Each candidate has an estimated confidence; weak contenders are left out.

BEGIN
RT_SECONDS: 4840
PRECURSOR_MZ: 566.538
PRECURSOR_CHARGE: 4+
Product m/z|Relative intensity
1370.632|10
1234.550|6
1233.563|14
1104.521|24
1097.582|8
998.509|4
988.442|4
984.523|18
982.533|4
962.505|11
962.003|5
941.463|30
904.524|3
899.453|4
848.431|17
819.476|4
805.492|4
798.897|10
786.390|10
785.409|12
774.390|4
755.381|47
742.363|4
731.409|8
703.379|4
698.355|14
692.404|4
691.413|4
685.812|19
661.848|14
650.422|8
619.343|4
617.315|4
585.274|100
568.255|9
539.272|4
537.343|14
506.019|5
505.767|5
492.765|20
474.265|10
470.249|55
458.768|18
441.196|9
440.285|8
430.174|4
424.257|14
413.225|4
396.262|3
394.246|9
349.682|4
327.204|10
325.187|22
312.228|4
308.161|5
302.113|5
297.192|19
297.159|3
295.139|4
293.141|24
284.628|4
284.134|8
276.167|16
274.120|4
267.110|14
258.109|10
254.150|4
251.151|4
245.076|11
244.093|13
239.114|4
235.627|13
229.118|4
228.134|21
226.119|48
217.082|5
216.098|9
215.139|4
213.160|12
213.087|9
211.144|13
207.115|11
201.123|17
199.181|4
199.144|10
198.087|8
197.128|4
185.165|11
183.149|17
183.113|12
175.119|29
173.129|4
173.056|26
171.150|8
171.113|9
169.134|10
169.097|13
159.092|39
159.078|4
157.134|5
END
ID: GDAPGAVVLIHEYWGLN(deam)GHTR
Probability correct: 0.99
Mods: deamidation on N17
Molecular formula: C102H151N29O30
Backbone bonds with an ion: 17 of 20
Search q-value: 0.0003
Measured neutral mass: 2262.123 Da
Order not fixed by the main ion series: G1-D2, G5-V7
Labelled peaks: imm(W) = 159.092, internal AP = 169.097, internal AV = 171.113, internal VV-CO = 171.150, b2 = 173.056, y1 = 175.119, internal VL-CO = 185.165, internal VV = 199.144, internal LN(deam)-CO = 201.123, y3++ = 207.115, internal VL = 213.160, a3 = 216.098, internal APG = 226.119, internal GAV = 228.134, internal LN(deam) = 229.118, y4++ = 235.627, internal HT = 239.114, b3 = 244.093, internal IH = 251.151, internal HE = 267.110, y2 = 276.167, y5-H2O++ = 284.134, y5-NH3++ = 284.628, y5++ = 293.141, internal VVL = 312.228, internal PGAV = 325.187, internal GAVV = 327.204, y6++ = 349.682, y3 = 413.225, internal PGAVV = 424.257, internal HEY = 430.174, y4 = 470.249, y18++++ = 505.767, y18++++ M+1 = 506.019, internal PGAVVL = 537.343, y5 = 585.274, b13++ = 661.848, y11++ = 685.812, y6 = 698.355, y12++ = 742.363, y7 = 755.381, b15-H2O++ = 774.390, y13++ = 798.897, y14++ = 848.431, y8 = 941.463, y17++ = 962.003, y17++ M+1 = 962.505, y9 = 1104.521, y10 = 1233.563, y11 = 1370.632

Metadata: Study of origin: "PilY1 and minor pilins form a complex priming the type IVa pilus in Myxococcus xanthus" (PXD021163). The sample derives from Myxococcus xanthus DK 1622. Recorded for this sample: strain: DK1622 derivative. Proteins were digested with trypsin. The mass spectrometer used for acquisition was Q Exactive.